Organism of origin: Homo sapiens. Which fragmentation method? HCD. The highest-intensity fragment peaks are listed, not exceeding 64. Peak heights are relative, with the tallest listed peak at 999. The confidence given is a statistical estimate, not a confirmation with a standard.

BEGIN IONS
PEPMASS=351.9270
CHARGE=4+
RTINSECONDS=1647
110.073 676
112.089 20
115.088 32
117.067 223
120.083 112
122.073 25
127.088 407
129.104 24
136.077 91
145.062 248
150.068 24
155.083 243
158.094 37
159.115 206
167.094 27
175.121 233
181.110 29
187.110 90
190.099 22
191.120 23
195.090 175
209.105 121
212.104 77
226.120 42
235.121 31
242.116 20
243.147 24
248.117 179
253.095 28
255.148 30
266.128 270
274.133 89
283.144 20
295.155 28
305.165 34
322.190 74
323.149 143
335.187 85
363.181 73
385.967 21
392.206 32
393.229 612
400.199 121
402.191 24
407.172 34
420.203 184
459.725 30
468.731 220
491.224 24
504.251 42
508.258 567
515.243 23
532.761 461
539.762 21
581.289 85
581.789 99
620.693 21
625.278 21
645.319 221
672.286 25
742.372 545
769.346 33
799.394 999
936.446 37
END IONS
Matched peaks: 110.073 (Imm-H); 112.089 (Imm-R-NH3); 117.067 (int SG-CO); 120.083 (Imm-F); 127.088 (int GP-CO); 145.062 (int SG); 155.083 (int GP); 158.094 (y1-NH3); 159.115 (a2); 167.094 (int HG-CO); 175.121 (y1); 181.110 (int AH-CO); 187.110 (b2); 195.090 (int HG); 209.105 (int AH); 212.104 (int GPG); 226.120 (b3-H2O); 235.121 (int PH); 242.116 (int SGP); 253.095 (int HD); 266.128 (int GAH); 283.144 (int GPGA); 305.165 (y2-NH3); 322.190 (y2); 323.149 (int GAHG); 363.181 (y6-NH3^2); 393.229 (y3); 400.199 (y7^2); 407.172 (int GPHD); 420.203 (int PGAHG); 459.725 (y8-H2O^2); 468.731 (y8^2); 504.251 (y9^2); 508.258 (y4); 532.761 (y10^2); 581.289 (y11^2); 581.789 (y11^2 iso1); 645.319 (y5); 742.372 (y6); 799.394 (y7); 936.446 (y8)
Match: VSGPGAHGPHDAFR (confidence 0.99)
Modified residues: none; Theoretical neutral mass: 1403.6694 Da; Intensity explained: 90%; Residues whose order the peaks leave open: V1-S2